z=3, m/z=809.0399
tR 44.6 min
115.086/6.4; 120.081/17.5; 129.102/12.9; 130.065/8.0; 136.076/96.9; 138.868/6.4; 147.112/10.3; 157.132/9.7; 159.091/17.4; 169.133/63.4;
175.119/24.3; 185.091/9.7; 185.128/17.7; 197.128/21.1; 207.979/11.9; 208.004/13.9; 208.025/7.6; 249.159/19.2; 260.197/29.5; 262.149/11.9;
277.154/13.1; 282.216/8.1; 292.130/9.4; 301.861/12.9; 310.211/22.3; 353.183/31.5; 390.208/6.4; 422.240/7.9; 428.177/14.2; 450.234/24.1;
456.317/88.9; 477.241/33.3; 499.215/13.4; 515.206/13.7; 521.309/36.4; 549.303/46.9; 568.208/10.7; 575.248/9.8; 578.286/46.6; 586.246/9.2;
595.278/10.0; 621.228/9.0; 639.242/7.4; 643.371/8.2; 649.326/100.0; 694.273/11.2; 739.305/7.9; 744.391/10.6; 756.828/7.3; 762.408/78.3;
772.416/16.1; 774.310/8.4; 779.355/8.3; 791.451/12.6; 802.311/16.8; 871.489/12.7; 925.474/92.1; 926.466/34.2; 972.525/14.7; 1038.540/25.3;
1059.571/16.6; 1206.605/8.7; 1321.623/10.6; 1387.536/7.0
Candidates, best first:
- GAYEM[Oxidation]AYSPSENALYLATSQSR (prob. 99%)
Mods: oxidation on M5; Formula: C104H157N27O38S; Calculated mass: 2424.0904 Da; Explained intensity: 50%; Cleavages seen: 13 of 21; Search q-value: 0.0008
Peak assignments:
- 649.326: y6
- 136.076: Imm-Y
- 925.474: y8
- 762.408: y7
- 578.286: y5
- 477.241: y4
- 1038.540: y9
- 175.119: y1
- 249.159: internal LY-28
- 185.128: internal AL
- 802.311: b7
- 428.177: internal PSEN
- 499.215: internal PSENA
- 277.154: internal LY
- 262.149: y2
- 568.208: b5
- 744.391: y7-18
- 575.248: b6-64
- 185.091: internal SP
- 157.132: internal AL-28
- 292.130: b3
- 621.228: b6-18
- 1206.605: y11-17
- 774.310: a7
- 639.242: b6
- 1387.536: b13
- 390.208: y3

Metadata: Proteins were proteolysed with trypsin. Fragmentation: HCD; instrument: Q Exactive.